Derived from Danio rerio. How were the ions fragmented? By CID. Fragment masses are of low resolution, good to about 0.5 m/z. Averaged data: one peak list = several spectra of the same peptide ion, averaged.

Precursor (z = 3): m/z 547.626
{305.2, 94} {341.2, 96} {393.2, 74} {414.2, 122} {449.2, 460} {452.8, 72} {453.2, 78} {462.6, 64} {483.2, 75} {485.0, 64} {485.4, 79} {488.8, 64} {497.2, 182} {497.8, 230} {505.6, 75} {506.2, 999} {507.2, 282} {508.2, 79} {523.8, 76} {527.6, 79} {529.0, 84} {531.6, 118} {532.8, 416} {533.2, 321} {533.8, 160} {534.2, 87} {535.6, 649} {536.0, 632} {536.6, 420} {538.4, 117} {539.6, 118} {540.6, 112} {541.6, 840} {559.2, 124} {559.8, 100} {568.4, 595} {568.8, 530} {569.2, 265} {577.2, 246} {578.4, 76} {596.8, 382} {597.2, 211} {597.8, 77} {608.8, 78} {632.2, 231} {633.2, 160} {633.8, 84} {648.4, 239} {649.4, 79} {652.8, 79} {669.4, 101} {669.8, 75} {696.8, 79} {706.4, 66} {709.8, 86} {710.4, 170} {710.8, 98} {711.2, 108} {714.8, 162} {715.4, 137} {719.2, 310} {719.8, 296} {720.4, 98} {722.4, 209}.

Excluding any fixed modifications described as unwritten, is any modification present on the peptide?
No, none to report.

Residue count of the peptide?
It contains 17 residues.

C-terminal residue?
Lysine, symbol K.

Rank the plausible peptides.
VIQYFASIAAAGGSTGK
Estimated confidence: confident, 99%

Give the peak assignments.
* 305.2 = y3
* 341.2 = b3
* 449.2 = y5
* 497.2 = b9^2+
* 506.2 = y6
* 507.2 = y6 13C
* 532.8 = b10^2+
* 541.6 = precursor-H2O^3+
* 568.4 = b11^2+
* 577.2 = y7
* 596.8 = b12^2+
* 648.4 = y8
* 649.4 = y8 13C
* 714.8 = y15^2+
* 719.2 = y9 or b15^2+
* 722.4 = b6

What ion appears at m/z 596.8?
It is b12^2+ at m/z 596.8: the first 12 residues (VIQYFASIAAAG), charge 2+.

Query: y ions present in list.
y3, y5, y6, y7, y8 and y15.

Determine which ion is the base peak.
Peak at m/z 506.2, assigned y6: the last 6 residues (GGSTGK), charge 1+.

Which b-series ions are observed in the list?
b3, b6, b9, b10, b11 and b12.